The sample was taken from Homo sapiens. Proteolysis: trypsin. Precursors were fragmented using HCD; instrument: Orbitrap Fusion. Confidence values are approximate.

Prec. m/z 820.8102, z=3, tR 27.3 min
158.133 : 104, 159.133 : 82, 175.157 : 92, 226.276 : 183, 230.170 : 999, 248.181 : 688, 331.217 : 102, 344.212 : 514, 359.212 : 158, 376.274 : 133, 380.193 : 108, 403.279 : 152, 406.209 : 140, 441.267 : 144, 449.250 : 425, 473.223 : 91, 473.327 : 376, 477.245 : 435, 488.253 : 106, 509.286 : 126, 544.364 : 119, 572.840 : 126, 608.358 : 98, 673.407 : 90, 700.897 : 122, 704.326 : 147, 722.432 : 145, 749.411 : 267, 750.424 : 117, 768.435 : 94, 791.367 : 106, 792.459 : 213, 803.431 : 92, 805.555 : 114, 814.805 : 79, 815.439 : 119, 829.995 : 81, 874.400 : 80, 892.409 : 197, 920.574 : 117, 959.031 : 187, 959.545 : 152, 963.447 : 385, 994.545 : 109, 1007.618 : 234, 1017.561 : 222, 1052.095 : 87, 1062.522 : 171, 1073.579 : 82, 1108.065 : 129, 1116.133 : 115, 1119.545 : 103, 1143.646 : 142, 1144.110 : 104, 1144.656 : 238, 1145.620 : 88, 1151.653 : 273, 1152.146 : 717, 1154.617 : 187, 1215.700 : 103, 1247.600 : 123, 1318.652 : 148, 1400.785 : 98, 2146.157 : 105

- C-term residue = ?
  K, that is, lysine.

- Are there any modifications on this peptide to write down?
  Yes, the peptide bears a TMT 6/10/11-plex tag on the N-terminus, a TMT 6/10/11-plex tag on K4, a TMT 6/10/11-plex tag on K10 and a TMT 6/10/11-plex tag on K15.

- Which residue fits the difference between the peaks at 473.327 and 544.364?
  They sit 71.037 apart, and that matches alanine (A) (residue mass 71.037).

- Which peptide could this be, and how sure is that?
  #1 (+229.16)-EGEK(+229.16)DAAAAK(+229.16)EEAPK(+229.16), 99%

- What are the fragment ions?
  230.170 (tag ion); 473.327 (y2); 1017.561 (b5); 959.031 (b12^2); 359.212 (b1); 722.432 (y10^2); 376.274 (y1); 509.286 (b5^2); 544.364 (y3); 994.545 (b13^2); 331.217 (a1); 673.407 (y4); 829.995 (b10^2); 814.805 (prec-H2O^3)